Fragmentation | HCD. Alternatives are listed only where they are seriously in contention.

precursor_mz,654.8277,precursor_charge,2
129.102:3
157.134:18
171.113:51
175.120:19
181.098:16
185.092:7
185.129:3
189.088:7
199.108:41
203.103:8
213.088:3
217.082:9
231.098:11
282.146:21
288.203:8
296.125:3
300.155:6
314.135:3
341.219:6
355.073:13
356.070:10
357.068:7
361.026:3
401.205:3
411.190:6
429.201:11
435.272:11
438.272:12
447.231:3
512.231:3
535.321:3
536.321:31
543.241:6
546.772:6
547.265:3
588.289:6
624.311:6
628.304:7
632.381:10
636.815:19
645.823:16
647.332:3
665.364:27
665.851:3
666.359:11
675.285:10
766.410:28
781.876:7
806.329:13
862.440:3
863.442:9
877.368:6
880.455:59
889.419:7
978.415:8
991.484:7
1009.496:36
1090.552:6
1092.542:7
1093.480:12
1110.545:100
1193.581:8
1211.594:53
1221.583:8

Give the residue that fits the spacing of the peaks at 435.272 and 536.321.
The residue matching the gap of 101.049 is threonine (T), residue mass 101.048.

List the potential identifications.
PTTENTETFIR
Est. probability: 0.99

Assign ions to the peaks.
a2 = 171.113 | y1 = 175.120 | b2-H2O = 181.098 | TT-H2O internal = 185.092 | b2 = 199.108 | TT internal = 203.103 | TE-H2O internal = 213.088 | TE internal = 231.098 | b3-H2O = 282.146 | y2 = 288.203 | b3 = 300.155 | a4 = 401.205 | b4-H2O = 411.190 | b4 = 429.201 | y3 = 435.272 | y4 = 536.321 | b5 = 543.241 | y9-H2O^2+ = 546.772 | y9-NH3^2+ = 547.265 | p-H2O^2+ = 645.823 | y5 = 665.364 | y6 = 766.410 | y7-H2O = 862.440 | y7 = 880.455 | y8-H2O = 991.484 | y8 = 1009.496 | y9-H2O = 1092.542 | y9 = 1110.545 | y10-H2O = 1193.581 | y10 = 1211.594